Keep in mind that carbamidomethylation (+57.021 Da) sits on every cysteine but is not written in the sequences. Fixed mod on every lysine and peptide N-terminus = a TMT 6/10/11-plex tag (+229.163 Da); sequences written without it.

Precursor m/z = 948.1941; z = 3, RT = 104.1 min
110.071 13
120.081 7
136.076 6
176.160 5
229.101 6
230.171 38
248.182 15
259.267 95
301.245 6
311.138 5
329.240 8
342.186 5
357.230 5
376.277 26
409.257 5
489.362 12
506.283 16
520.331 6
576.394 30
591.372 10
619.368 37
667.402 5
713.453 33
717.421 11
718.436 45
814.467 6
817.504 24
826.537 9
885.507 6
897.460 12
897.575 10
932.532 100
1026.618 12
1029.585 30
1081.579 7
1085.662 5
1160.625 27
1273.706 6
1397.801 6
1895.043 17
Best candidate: EFIVVDPMLATGGSAVEAIHSLK 99%
Mods: only the fixed ones
Chemical formula: C123[13C]8H214N28[15N]2O37S
Calculated mass: 2841.5716 Da
Matched intensity: 70%
Backbone bonds with an ion: 16 of 22
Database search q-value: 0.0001
Protein: Uracil phosphoribosyltransferase (upp, P39149)
Species: Bacillus subtilis
Order not shown by the fragments: E1-F2, A10-T11, G12-V16
Ions assigned:
- Imm-H, 110.071
- Imm-F, 120.081
- internal-PM, 229.101
- whole tag, 230.171
- internal-PML, 342.186
- y4(2+), 357.230
- y1, 376.277
- y2, 489.362
- b2, 506.283
- y3, 576.394
- a3, 591.372
- b3, 619.368
- y4, 713.453
- b4, 718.436
- b5, 817.504
- y5, 826.537
- y6, 897.575
- b6, 932.532
- y7, 1026.618
- b7, 1029.585
- b8, 1160.625
- b9, 1273.706
- y12, 1397.801

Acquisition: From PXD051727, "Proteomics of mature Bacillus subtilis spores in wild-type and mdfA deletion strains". Organism of origin: Bacillus subtilis PY79. Conditions of this sample: strain: PY79; material: mature spores; extract: high pH reversed-phase peptide fraction; fraction: 6. The peptides result from digestion with trypsin. The peptides were measured on Orbitrap Fusion.